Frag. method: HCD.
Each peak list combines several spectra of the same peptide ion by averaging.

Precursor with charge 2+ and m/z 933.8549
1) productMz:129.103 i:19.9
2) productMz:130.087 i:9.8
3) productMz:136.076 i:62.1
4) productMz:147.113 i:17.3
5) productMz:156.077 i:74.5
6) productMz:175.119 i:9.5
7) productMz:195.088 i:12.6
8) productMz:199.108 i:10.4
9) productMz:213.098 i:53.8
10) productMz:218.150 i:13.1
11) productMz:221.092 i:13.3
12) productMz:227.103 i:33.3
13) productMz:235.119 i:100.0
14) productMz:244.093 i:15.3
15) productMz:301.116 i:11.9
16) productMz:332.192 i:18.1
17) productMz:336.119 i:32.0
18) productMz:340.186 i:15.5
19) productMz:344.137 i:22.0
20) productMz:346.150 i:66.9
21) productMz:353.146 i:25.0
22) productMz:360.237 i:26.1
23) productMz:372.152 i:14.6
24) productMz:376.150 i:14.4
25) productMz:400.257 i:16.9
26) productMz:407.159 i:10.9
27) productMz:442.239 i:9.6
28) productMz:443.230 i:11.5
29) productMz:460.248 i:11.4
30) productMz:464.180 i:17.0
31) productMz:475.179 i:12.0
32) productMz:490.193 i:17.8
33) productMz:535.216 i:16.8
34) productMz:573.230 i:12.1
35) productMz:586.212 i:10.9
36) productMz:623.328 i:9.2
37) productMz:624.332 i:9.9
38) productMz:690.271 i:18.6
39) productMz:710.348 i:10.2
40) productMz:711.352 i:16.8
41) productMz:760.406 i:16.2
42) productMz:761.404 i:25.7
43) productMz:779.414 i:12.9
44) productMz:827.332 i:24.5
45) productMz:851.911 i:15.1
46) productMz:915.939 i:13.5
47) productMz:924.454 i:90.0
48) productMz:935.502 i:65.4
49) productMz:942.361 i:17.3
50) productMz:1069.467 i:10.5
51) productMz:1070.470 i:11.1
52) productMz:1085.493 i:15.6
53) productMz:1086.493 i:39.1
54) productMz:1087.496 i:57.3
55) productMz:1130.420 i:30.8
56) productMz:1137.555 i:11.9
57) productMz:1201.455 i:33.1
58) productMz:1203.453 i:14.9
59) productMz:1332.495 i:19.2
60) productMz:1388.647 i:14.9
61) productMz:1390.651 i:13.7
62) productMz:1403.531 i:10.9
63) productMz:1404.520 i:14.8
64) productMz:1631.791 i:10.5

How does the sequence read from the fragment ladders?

The precursor at m/z 933.8549, charge 2+, has a neutral mass of 1865.695 Da.

Beginning at water plus a proton (19.018), read the y ions from the C-terminus:
y1 156.077: +137.059 = H
y2 213.098: +57.021 = G
y3 344.137: +131.039 = M
y4 475.179: +131.042 = M
y6 690.271: +215.092 = a mass that would fit N + T, or Q + S
y7 827.332: +137.061 = H
y8 942.361: +115.029 = D
y10 1130.420: +188.059 = a mass that would fit G + M
y11 1201.455: +71.035 = A
y12 1332.495: +131.040 = M
y13 1403.531: +71.036 = A
MH+ - last y ion: 463.17 = residues not identified by this step

The b series goes from the N-terminus, and its starting value is a proton (1.007):
b2 221.092: +220.085 = a mass that would fit G + Y
b3 336.119: +115.027 = D
b4 464.180: +128.061 = Q
b5 535.216: +71.036 = A

Together the steps give [220.085]DQAMA[188.059]DH[215.092]MMGH, with each open stretch written as its mass.

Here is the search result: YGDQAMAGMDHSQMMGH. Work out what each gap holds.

- YG: calculated 220.085, observed 220.085
- GM: calculated 188.062, observed 188.059
- SQ: calculated 215.091, observed 215.092
Peptide mass: 1865.695 Da (calculated).

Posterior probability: 0.99
Fragment assignments: 136.076 (imm(Y)), 156.077 (y1), 195.088 (y2-18), 213.098 (y2), 221.092 (b2), 301.116 (internal GDQ), 336.119 (b3), 344.137 (y3), 372.152 (internal GDQA), 464.180 (b4), 475.179 (y4), 535.216 (b5), 586.212 (y5-17), 690.271 (y6), 827.332 (y7), 942.361 (y8), 1130.420 (y10), 1201.455 (y11), 1332.495 (y12), 1403.531 (y13), 1404.520 (y13 isotope)